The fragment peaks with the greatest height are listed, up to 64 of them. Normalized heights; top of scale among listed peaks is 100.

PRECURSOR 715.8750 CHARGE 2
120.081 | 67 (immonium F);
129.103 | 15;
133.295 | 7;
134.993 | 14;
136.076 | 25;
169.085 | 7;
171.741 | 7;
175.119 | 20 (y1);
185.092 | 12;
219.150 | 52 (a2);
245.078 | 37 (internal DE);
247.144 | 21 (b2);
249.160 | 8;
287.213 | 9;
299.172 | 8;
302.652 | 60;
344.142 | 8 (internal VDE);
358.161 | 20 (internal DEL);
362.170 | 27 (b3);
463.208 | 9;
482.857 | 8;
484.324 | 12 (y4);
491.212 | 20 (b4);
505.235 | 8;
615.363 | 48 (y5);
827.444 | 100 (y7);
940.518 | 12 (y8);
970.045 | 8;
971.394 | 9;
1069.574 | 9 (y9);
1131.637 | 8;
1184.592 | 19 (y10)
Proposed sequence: FVDELPDMPVLR, probability 99%
PTMs: none; Elemental formula: C65H103N15O19S; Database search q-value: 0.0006; Protein: Plastocyanin-like domain-containing protein (LOC100839694, I1HBL0); Organism: Brachypodium distachyon; Precursor neutral mass: 1429.735 Da; Order not fixed by the main ion series: F1-V2, P6-D7, P9-L11

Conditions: Origin (species): Brachypodium distachyon. The study looks for proteins that interact with the Brachypodium distachyon Regulator of Stress and Flowering protein (BdRFS) in healthy leaf tissue. An N-terminally His-SUMO-tagged BdRFS, truncated by its first 45 residues to make it soluble, was used as bait for co-immunoprecipitation, and the eluted proteins were identified by LC-MS/MS. The sample: material: leaf; health: healthy; extract: co-immunoprecipitation eluate, in-gel trypsin digest. Protease used: trypsin. Spectra were acquired by HCD fragmentation; the instrument was Q Exactive HF.